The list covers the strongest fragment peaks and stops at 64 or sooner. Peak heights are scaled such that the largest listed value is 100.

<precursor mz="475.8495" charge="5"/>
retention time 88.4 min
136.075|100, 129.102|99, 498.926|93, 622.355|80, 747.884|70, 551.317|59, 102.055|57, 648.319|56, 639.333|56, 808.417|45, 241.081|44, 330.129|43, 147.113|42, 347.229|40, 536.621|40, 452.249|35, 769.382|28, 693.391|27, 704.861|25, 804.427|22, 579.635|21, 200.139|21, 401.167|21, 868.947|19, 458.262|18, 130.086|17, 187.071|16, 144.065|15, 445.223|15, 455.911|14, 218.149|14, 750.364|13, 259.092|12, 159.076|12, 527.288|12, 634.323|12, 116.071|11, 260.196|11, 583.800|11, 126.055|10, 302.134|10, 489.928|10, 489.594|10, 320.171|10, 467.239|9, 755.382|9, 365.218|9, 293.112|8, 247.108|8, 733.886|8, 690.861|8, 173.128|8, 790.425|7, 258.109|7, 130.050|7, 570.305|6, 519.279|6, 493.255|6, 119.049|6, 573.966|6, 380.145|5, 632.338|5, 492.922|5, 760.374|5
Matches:
  AKEEERPQIRGAELEYESLK, probability 0.90
Modifications: none
Formula: C102H167N29O36
Precursor error: -0.7 ppm
Share of listed intensity explained: 58%
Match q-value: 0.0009
Protein: Unconventional myosin-Va (MYO5A, Q9Y4I1)
Organism: Homo sapiens
Stretches of unproven order: A1-K2, E3-A12, Y16-E17
Assignments: 136.075 Y immonium, 129.102 y1-H2O, 498.926 b13+++, 747.884 b13++, 102.055 E immonium, 639.333 y5, 808.417 y14-NH3++, 241.081 int. EE-H2O, 147.113 y1, 347.229 y3, 536.621 b14+++, 804.427 b14++, 579.635 b15+++, 200.139 b2, 868.947 b15++, 458.262 y4-H2O, 130.086 y1-NH3, 455.911 b12+++, 750.364 y6-H2O, 259.092 int. EE, 260.196 y2, 320.171 y5++, 293.112 int. EY, 258.109 int. GAE, 380.145 int. YES

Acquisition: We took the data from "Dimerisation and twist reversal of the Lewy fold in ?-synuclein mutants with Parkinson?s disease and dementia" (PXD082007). Origin (species): Homo sapiens. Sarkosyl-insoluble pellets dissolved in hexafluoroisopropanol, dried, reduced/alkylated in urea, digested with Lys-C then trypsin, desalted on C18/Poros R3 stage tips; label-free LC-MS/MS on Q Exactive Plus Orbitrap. The sample: material: brain; extract: sarkosyl-insoluble fraction; method: label-free LC-MS/MS, Q Exactive Plus. enzyme=trypsin. Dissociation method: HCD.